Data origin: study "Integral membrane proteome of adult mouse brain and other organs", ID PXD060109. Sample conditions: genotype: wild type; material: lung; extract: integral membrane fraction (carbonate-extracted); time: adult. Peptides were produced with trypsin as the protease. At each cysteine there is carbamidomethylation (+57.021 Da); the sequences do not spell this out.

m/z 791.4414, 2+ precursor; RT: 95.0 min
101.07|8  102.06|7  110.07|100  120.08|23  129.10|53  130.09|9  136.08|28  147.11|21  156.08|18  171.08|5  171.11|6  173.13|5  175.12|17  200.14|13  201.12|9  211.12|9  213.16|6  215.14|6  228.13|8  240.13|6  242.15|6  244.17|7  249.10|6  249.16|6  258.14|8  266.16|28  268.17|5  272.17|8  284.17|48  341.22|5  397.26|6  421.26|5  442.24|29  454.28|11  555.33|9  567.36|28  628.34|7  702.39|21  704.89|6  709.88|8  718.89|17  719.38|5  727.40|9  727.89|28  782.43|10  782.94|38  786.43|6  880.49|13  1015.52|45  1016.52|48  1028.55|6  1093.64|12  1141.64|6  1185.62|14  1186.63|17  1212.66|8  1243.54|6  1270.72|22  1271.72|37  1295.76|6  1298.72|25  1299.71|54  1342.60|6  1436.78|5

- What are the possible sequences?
  ARVDLFPTDIGLHK
Match probability: 99%
Also possible: none in contention

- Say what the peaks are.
  147.11: y1
284.17: y2
397.26: y3
454.28: y4
567.36: y5
880.49: y8
628.34: y11 2+
442.24: b4
555.33: b5
702.39: b6
1015.52: b9
1185.62: b11
1298.72: b12
129.10: y1-H2O
130.09: y1-NH3
266.16: y2-H2O
211.12: b2-NH3
709.88: b13-NH3 2+
1270.72: a12
782.43: precursor-H2O 2+
171.11: internal IG
421.26: internal IGLH
110.07: Imm-H
120.08: Imm-F
1016.52: b9 M+1
1186.63: b11 M+1

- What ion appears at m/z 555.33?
  m/z 555.33 is identified as b5, representing the first 5 residues (ARVDL), charge 1+.

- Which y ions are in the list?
  y1, y2, y3, y4, y5, y8 and y11.

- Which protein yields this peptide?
  Protein-glutamine gamma-glutamyltransferase 2 (Tgm2, P21981), residues 649 to 662.

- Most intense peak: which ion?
  At m/z 110.07: Imm-H, corresponding to the immonium ion of histidine.